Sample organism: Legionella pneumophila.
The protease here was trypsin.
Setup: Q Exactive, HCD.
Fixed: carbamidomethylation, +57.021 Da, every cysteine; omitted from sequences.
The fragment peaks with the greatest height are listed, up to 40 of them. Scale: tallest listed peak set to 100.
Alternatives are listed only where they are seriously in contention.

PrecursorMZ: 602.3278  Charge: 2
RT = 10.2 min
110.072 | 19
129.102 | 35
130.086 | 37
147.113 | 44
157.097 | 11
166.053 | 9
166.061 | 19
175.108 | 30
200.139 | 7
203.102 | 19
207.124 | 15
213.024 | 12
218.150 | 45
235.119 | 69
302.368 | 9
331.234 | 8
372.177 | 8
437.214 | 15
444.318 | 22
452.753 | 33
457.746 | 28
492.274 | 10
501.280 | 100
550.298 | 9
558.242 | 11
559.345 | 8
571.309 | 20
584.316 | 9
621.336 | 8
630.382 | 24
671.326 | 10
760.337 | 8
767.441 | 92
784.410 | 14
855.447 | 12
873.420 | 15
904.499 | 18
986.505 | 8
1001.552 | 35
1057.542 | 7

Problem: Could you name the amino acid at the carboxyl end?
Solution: K, lysine.

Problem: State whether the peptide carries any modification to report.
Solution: Modifications to report: none.

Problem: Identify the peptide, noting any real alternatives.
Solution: TTPHHADLLAK, confident, 99%

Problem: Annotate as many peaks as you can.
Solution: 110.072 -> immonium H, 129.102 -> y1-H2O, 130.086 -> y1-NH3, 147.113 -> y1, 175.108 -> a2, 200.139 -> y2-H2O, 203.102 -> b2, 207.124 -> internal PH-CO, 218.150 -> y2, 235.119 -> internal PH, 331.234 -> y3, 372.177 -> internal PHH, 437.214 -> b4, 444.318 -> y4, 452.753 -> y8^2+, 492.274 -> y9-H2O^2+, 501.280 -> y9^2+, 558.242 -> internal PHHAD, 559.345 -> y5, 630.382 -> y6, 671.326 -> internal PHHADL, 760.337 -> b7, 767.441 -> y7, 873.420 -> b8, 904.499 -> y8, 986.505 -> b9, 1001.552 -> y9, 1057.542 -> b10